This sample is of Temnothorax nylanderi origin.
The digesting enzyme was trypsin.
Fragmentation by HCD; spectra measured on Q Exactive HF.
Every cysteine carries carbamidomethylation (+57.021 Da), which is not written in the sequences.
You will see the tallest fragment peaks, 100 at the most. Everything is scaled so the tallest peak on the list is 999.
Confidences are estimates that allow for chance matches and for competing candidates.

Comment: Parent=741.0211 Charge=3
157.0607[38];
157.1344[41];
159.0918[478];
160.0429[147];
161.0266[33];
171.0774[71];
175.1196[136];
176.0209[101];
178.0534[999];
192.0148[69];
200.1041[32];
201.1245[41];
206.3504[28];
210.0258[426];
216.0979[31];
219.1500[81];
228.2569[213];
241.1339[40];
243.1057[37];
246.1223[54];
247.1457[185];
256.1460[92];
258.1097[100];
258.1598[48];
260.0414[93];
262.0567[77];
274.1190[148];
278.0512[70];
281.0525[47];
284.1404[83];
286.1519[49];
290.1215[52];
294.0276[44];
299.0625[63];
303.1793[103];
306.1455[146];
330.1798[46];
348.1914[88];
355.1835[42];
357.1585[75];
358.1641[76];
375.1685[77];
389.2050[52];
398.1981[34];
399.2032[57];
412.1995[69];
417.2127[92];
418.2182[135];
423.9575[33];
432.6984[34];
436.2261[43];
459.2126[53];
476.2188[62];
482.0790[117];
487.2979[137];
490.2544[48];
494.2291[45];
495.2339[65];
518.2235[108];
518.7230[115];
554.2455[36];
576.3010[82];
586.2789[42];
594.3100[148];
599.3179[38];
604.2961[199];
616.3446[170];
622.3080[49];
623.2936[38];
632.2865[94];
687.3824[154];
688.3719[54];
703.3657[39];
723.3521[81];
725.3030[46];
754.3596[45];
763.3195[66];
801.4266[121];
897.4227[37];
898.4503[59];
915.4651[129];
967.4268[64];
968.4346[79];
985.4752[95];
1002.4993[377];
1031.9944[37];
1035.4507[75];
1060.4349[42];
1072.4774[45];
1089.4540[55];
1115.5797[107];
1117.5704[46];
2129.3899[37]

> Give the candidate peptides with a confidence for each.
PWQGYMTNGAISNNAEAIQR - very strong

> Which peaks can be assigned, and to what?
imm(W) (159.09), y1 (175.12), a2 (256.15), b2 (284.14), y2-NH3 (286.15), y2 (303.18), b3 (412.20), y4 (487.30), y5-NH3 (599.32), y5 (616.34), b5 (632.29), y6 (687.38), b6 (763.32), y7 (801.43), y8-NH3 (898.45), y8 (915.47), y9-NH3 (985.48), y9 (1002.50), b9 (1035.45), b10-NH3 (1089.45), y10 (1115.58)